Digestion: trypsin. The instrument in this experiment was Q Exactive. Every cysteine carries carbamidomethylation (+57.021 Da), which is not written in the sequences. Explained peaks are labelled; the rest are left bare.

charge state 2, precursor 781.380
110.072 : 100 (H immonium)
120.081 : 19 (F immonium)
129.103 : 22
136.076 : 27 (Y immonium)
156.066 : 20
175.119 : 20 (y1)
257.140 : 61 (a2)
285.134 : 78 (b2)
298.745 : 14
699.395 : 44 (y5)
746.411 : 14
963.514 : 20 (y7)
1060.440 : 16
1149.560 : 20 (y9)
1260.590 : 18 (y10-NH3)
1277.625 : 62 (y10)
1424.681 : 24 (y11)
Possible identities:
1. HFQADTYPWIQR [0.99]
PTMs: none
Share of listed intensity explained: 85%
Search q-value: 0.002
Observed mass: 1560.745 Da
Order taken from the database: A4-D5, T6-Y7, P8-Q11